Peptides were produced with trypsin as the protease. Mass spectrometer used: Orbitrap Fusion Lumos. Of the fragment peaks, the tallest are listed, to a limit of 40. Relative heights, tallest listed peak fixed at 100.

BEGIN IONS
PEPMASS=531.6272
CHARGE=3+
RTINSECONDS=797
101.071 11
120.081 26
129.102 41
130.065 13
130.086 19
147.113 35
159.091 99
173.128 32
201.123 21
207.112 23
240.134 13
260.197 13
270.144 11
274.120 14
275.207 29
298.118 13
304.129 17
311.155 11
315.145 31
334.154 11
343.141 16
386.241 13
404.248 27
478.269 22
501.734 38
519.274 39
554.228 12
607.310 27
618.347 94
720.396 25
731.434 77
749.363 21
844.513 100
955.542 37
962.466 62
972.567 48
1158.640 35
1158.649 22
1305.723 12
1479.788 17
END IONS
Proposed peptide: LSSFWQLIVDEKK (0.99)
Modified residues: none | Theoretical neutral mass: 1591.8610 Da | Mass error: -0.8 ppm | Matched intensity: 73% | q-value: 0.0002 | Order taken from the database: none
Marked peaks: 101.07 (imm(Q)); 120.08 (imm(F)); 129.10 (y1-H2O); 130.09 (y1-NH3); 147.11 (y1); 159.09 (imm(W)); 173.13 (a2); 201.12 (b2); 270.14 (b3-H2O); 275.21 (y2); 315.15 (internal WQ); 334.15 (internal FW); 386.24 (y3-H2O); 404.25 (y3); 478.27 (y8-NH3++); 519.27 (y4); 618.35 (y5); 731.43 (y6); 749.36 (b6); 844.51 (y7); 955.54 (y8-NH3); 972.57 (y8); 1158.65 (y9); 1305.72 (y10); 1479.79 (y12)